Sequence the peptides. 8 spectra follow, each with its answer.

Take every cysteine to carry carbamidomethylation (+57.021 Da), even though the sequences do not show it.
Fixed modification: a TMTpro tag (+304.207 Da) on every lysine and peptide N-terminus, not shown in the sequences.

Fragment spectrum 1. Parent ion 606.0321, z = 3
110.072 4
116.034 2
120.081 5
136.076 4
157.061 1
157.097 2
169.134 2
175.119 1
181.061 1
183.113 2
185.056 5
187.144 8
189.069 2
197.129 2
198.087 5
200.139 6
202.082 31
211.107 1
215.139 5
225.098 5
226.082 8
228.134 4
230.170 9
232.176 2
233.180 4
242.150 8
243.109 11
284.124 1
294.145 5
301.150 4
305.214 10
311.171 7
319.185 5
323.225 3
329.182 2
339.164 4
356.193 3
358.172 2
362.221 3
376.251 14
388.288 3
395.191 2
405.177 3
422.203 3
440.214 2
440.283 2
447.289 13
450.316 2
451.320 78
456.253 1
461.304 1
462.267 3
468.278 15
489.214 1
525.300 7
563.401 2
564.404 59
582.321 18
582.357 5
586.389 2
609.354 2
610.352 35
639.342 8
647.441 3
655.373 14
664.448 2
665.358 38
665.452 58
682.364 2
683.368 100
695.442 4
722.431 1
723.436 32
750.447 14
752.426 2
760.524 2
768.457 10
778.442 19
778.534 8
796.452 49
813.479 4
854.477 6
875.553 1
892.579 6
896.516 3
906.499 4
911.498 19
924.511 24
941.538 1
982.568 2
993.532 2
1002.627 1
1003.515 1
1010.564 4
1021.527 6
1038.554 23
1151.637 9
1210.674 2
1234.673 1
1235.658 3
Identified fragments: y1 +K at 451.320, y2 +L at 564.404, y3 +T at 665.452, y4 +L at 778.534, y5 +N at 892.579, b1 +Y at 468.278, b2 +G at 525.300, b3 +G at 582.321, b4 +T at 683.368, b5 +L at 796.452, b6 +Q at 924.511, b7 +N at 1038.554, b8 +L at 1151.637, y3-18 at 647.441, y4-18 at 760.524, y5-17 at 875.553, y6-18 at 1002.627, b4-18 at 665.358, b5-18 at 778.442, b6-18 at 906.499, b7-17 at 1021.527, b9-18 at 1234.673, b9-17 at 1235.658, a1 at 440.283, a4 at 655.373, a5 at 768.457, a6 at 896.516, a7 at 1010.564, int. TL-28 at 187.144, int. TL-18 at 197.129, int. NL-28 at 200.139, int. TL at 215.139, int. NL at 228.134, int. LQ at 242.150, int. QN at 243.109, int. NLT-18 at 311.171, int. NLT at 329.182, int. LQN at 356.193, Y immonium at 136.076, tag ion at 305.214
Match: YGGTLQNLTLK
Confidence in the match: almost certain, 99%
Intensity explained: 67%; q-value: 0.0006; From protein: AP-2 complex subunit alpha (LOC103060788, A0A9F2W790); Location: 773-783; Observed mass: 1815.074 Da

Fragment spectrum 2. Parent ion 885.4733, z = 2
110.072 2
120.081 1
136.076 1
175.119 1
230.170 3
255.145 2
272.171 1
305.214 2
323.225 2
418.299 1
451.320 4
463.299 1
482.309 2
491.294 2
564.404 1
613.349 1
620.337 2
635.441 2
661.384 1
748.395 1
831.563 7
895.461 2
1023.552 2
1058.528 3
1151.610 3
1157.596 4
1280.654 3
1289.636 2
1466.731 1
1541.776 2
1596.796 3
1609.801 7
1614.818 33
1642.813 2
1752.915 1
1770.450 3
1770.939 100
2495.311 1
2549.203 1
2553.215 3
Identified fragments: y1 +R at 175.119, y2 +P at 272.171, y4 +PL at 482.309, y5 +M at 613.349, b1 +W at 491.294, b2 +E at 620.337, b3 +Q at 748.395, b4 +F at 895.461, b5 +Y at 1058.528, b6 +V at 1157.596, y2-17 at 255.145, a1 at 463.299, F immonium at 120.081, Y immonium at 136.076, tag ion at 305.214
Match: WEQFYVMPLPR
Confidence in the match: highly likely, 90%
Intensity explained: 13%; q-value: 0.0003; From protein: Titin (TTN, A0A9F5I8Y1); Location: 31326-31336; Observed mass: 1768.932 Da

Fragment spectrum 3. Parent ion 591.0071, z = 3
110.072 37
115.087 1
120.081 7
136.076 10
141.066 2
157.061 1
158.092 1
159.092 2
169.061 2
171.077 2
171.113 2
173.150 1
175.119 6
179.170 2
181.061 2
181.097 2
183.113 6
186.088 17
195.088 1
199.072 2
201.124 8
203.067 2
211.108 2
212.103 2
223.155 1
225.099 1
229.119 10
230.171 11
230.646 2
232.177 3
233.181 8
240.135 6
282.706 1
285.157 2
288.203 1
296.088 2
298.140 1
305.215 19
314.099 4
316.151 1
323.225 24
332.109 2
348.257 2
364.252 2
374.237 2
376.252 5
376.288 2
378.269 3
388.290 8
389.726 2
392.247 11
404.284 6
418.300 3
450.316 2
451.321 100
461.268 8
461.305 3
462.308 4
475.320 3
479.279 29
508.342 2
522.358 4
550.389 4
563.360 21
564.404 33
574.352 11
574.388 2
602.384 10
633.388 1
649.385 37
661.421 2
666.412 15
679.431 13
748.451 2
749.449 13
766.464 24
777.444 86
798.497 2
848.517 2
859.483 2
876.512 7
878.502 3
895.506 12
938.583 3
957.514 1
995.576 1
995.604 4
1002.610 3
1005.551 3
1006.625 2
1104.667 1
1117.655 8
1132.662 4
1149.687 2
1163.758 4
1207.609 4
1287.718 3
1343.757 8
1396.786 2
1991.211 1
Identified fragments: y1 +K at 451.321, y2 +I at 564.404, y2^2 at 282.706, y3 +D at 679.431, y4 +S at 766.464, y5 +E at 895.506, b1 +S at 392.247, b2 +S at 479.279, b4 +LG at 649.385, b5 +Q at 777.444, b6 +V at 876.512, b7 +E at 1005.551, b9 +SD at 1207.609, y3-18 at 661.421, y4-18 at 748.451, b2-18 at 461.268, b3-18 at 574.352, b6-17 at 859.483, a1 at 364.252, a5 at 749.449, a6 at 848.517, int. GQ-28 at 158.092, int. LG at 171.113, int. SL-18 at 183.113, int. GQ at 186.088, int. SL at 201.124, int. SD at 203.067, int. VE-18 at 211.108, int. VE at 229.119, int. GQV at 285.157, int. VES-18 at 298.140, int. ESD-18 at 314.099, int. VES at 316.151, int. ESD at 332.109, tag ion at 305.215
Match: SSLGQVESDIK
Confidence in the match: almost certain, 99%
Intensity explained: 61%; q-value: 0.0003; From protein: Cytoskeleton-associated protein 4 (CKAP4, A0A9F2QY41); Location: 502-512; Observed mass: 1769.999 Da

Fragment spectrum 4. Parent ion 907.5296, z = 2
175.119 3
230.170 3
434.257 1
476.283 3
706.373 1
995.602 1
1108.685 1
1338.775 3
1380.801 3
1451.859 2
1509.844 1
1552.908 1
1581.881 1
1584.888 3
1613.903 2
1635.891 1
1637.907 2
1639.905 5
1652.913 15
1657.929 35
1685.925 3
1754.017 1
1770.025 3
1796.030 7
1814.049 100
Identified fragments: y1 +R at 175.119, y4 +ITS at 476.283, y6 +TE at 706.373, y9 +KEI at 1380.801, b1 +E at 434.257, b3 +KE at 995.602, b4 +I at 1108.685, b6 +TE at 1338.775, b7 +I at 1451.859, b8 +T at 1552.908, p at 1814.049
Match: EKEITEITSR
Confidence in the match: highly likely, 90%
Intensity explained: 59%; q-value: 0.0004; From protein: Titin (TTN, A0A9F5I8Y1); Location: 31533-31542; Observed mass: 1813.045 Da

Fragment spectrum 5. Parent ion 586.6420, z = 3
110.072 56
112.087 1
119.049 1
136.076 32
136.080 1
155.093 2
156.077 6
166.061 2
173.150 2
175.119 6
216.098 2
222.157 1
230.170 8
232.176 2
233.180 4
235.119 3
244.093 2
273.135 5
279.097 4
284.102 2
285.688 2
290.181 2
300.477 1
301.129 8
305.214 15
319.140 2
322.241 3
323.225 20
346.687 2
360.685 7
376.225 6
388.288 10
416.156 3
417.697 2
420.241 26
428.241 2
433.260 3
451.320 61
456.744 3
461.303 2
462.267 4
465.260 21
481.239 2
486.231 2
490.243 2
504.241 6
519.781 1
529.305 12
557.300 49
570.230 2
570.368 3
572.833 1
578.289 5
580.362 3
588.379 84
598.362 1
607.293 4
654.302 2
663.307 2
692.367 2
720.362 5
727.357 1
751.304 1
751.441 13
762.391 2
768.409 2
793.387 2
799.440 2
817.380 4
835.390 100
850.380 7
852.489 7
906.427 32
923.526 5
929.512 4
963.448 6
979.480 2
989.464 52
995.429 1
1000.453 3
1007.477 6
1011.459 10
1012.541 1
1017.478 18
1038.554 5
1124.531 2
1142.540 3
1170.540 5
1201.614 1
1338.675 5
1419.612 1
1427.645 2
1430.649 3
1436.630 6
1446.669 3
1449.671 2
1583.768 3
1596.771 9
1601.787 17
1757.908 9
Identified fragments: y1 +K at 451.320, y2 +H at 588.379, y3 +Y at 751.441, y3^2 at 376.225, y4 +T at 852.489, y5 +A at 923.526, y5^2 at 462.267, y6 +D at 1038.554, y6^2 at 519.781, y7 +Y at 1201.614, y8 +H at 1338.675, b1 +D at 420.241, b2 +H at 557.300, b3 +Y at 720.362, b3^2 at 360.685, b4 +D at 835.390, b5 +A at 906.427, b6 +T at 1007.477, b6^2 at 504.241, b7 +Y at 1170.540, b8^2 +H at 654.302, y2-18 at 570.368, b4-18 at 817.380, b6-18 at 989.464, a2 at 529.305, a3 at 692.367, a6 at 979.480, a7 at 1142.540, p at 1757.908, int. HY-28 at 273.135, int. YD at 279.097, int. HY at 301.129, int. HYD at 416.156, H immonium at 110.072, Y immonium at 136.076, tag ion at 305.214
Match: DHYDATYHK
Confidence in the match: almost certain, 99%
Intensity explained: 72%; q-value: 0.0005; From protein: Integrin alpha-6 isoform X1 (ITGA6, A0A9F2QYY5); Location: 1044-1052; Observed mass: 1756.904 Da

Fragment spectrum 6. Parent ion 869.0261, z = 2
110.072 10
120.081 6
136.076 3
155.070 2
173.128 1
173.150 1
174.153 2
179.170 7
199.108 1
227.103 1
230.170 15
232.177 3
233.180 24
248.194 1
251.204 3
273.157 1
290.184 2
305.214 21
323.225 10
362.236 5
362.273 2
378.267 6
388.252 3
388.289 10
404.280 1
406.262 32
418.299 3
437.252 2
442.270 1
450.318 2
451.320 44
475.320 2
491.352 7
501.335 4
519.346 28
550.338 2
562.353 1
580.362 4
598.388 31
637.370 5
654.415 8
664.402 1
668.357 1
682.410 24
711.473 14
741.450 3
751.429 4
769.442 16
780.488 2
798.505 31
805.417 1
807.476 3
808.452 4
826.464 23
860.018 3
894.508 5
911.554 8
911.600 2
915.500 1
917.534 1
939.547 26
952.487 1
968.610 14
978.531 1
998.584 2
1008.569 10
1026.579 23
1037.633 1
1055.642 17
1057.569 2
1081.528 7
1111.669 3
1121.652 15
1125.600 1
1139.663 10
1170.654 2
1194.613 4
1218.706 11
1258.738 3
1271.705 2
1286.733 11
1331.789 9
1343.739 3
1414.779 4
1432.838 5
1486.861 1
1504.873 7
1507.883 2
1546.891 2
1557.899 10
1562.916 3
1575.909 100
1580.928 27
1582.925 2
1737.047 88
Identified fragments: y1 +K at 451.320, y2 +F at 598.388, y3 +L at 711.473, y4 +S at 798.505, y6 +GI at 968.610, y7 +S at 1055.642, y8 +Y at 1218.706, y9 +L at 1331.789, b1 +T at 406.262, b2 +L at 519.346, b3 +Y at 682.410, b4 +S at 769.442, b5 +G at 826.464, b6 +I at 939.547, b7 +S at 1026.579, b8 +L at 1139.663, b9 +F at 1286.733, y4-18 at 780.488, y7-18 at 1037.633, b2-18 at 501.335, b3-18 at 664.402, b4-18 at 751.429, b5-18 at 808.452, b7-18 at 1008.569, b8-18 at 1121.652, a1 at 378.267, a2 at 491.352, a3 at 654.415, a4 at 741.450, a6 at 911.554, a7 at 998.584, a8 at 1111.669, a9 at 1258.738, p-18^2 at 860.018, p at 1737.047, F immonium at 120.081, Y immonium at 136.076, tag ion at 305.214
Match: TLYSGISLFK
Confidence in the match: almost certain, 99%
Intensity explained: 63%; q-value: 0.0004; From protein: Asporin (ASPN, A0A9F2N0H5); Location: 338-347; Observed mass: 1736.038 Da

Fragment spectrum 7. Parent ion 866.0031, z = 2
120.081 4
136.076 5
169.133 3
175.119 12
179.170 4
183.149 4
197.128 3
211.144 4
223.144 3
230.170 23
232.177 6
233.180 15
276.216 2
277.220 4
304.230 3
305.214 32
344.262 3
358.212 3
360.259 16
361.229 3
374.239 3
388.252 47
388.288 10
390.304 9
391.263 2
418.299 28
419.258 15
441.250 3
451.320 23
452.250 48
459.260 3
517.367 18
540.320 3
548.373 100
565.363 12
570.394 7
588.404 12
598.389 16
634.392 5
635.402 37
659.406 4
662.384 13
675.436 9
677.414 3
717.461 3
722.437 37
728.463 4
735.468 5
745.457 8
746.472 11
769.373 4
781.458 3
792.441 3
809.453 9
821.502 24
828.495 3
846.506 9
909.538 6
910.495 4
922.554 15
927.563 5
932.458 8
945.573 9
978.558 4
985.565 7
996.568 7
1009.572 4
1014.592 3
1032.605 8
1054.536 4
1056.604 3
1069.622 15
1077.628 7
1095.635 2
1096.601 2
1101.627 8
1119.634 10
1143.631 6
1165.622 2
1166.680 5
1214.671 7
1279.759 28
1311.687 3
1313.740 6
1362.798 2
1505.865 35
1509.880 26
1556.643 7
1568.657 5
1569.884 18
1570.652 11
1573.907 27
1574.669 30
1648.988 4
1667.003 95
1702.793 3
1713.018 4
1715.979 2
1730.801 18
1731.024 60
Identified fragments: y1 +K at 451.320, y2 +P at 548.373, y3 +S at 635.402, y4 +S at 722.437, y5 +V at 821.502, y6 +T at 922.554, y7 +F at 1069.622, y9 +PI at 1279.759, b1 +M[+15.9949] at 452.250, b3 +PI at 662.384, b4 +F at 809.453, b5 +T at 910.495, b6 +V at 1009.572, b7 +S at 1096.601, b3-64 at 598.389, b4-64 at 745.457, b5-64 at 846.506, b6-64 at 945.573, b7-64 at 1032.605, b8-64 at 1119.634, b8-18 at 1165.622, a3 at 634.392, a4 at 781.458, int. PIF at 358.212, int. PIFT at 459.260, F immonium at 120.081, tag ion at 305.214
Match: M[+15.9949]PIFTVSSPK
Confidence in the match: almost certain, 99%
Intensity explained: 38%; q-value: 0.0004; From protein: LOW QUALITY PROTEIN: neuroblast differentiation-associated protein AHNAK-like (LOC103063636, A0A9F5N5L0); Location: 548-557; Observed mass: 1729.992 Da

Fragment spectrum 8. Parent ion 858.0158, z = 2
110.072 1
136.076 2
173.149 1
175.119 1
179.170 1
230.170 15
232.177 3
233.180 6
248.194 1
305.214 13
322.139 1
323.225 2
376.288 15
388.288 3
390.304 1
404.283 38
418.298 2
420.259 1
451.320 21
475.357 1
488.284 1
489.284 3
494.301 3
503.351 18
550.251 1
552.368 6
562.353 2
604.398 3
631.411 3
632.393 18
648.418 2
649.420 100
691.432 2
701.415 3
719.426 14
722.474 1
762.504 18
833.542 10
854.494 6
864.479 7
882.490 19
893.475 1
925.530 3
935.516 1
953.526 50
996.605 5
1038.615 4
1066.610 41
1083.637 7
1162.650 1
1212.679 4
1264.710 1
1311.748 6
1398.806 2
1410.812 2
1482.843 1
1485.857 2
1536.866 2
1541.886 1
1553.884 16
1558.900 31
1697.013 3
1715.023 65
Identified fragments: y1 +K at 451.320, y2 +T at 552.368, y3 +P at 649.420, y4 +L at 762.504, y5 +A at 833.542, y6 +Y at 996.605, y7 +S at 1083.637, y8 +E at 1212.679, y9 +V at 1311.748, b1 +V at 404.283, b2 +V at 503.351, b3 +E at 632.393, b4 +S at 719.426, b5 +Y at 882.490, b6 +A at 953.526, b7 +L at 1066.610, b9 +PT at 1264.710, y3-18 at 631.411, b4-18 at 701.415, b5-18 at 864.479, b6-18 at 935.516, a1 at 376.288, a2 at 475.357, a3 at 604.398, a4 at 691.432, a5 at 854.494, a6 at 925.530, a7 at 1038.615, p at 1715.023, int. SYA at 322.139, Y immonium at 136.076, tag ion at 305.214
Match: VVESYALPTK
Confidence in the match: almost certain, 99%
Intensity explained: 81%; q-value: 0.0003; From protein: Large ribosomal subunit protein mL48 (MRPL48, A0A9F2N6H0); Location: 123-132; Observed mass: 1714.017 Da

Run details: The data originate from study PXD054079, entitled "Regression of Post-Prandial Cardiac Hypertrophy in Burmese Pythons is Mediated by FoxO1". The biological source of the sample is Python bivittatus. Digested with trypsin. Which instrument? Q Exactive HF-X. Fragments with a clear isotope pattern were recalculated as singly charged ions.